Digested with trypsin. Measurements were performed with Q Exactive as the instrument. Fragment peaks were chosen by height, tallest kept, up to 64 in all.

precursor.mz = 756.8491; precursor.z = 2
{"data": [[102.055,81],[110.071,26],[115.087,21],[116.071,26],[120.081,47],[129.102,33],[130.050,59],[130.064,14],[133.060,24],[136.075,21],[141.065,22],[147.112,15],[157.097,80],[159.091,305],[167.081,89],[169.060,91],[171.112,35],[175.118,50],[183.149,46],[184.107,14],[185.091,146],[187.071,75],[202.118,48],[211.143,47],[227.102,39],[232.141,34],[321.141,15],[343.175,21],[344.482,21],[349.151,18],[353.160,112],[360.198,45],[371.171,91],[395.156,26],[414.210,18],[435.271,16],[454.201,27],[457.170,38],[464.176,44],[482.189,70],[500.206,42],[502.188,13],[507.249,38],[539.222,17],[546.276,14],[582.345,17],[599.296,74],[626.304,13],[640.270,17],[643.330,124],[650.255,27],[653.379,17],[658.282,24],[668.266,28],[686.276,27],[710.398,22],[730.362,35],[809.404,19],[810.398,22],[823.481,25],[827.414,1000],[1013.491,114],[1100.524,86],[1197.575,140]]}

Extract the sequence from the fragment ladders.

Given a precursor m/z of 756.8491 and a charge of 2+, the neutral mass equals 1511.684 Da.

y series, C-terminal end first, starting from the mass of water plus a proton (19.018):
y1 175.118: +156.100 = R
y2 232.141: +57.023 = G
y(n) 360.198: +128.057 = maybe Q, or A + G; order not shown
y(n) 546.276: +186.078 = W
y(n) 643.330: +97.054 = P
y(n) 730.362: +87.032 = S
y(n) 827.414: +97.052 = P
y(n) 1013.491: +186.077 = W
y(n) 1100.524: +87.033 = S
y(n) 1197.575: +97.051 = P
Whole peptide (MH+) minus the last y ion: 315.12 = maybe E + W; order not shown

Stepping through the b ions from the N-terminus, beginning from a proton (1.007):
b(n) 187.071: +186.064 = maybe W, or A + D, or E + G; order not shown
b(n) 686.276: +499.205 = an open gap

Across the two ladders, b 187.071 to the complement of y 1197.575: 129.05 = E

Together the steps give <186.064>EPSWPSPW<128.057>GR, with each open stretch written as its mass.

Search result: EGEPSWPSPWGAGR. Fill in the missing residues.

The gap of 186.064 is EG, calculated 186.064.
The gap of 128.057 is GA, calculated 128.059.
The whole peptide comes to 1511.679 Da, against 1511.684 measured.

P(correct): 99%
Fragment ions: 175.118 y1 +R, 232.141 y2 +G, 360.198 y4 +GA, 546.276 y5 +W, 643.330 y6 +P, 730.362 y7 +S, 827.414 y8 +P, 414.210 y8^2, 1013.491 y9 +W, 507.249 y9^2, 1100.524 y10 +S, 1197.575 y11 +P, 599.296 y11^2, 187.071 b2 +EG, 686.276 b6, 343.175 y4-NH3, 626.304 y6-NH3, 809.404 y8-H2O, 169.060 b2-H2O, 395.156 b4-H2O, 482.189 b5-H2O, 668.266 b6-H2O, 102.055 a1, 658.282 a6, 157.097 int. PS-CO, 167.081 int. PS-H2O, 185.091 int. PS, 227.102 int. EP, 353.160 int. PSW-H2O, 371.171 int. PSW, 159.091 imm. W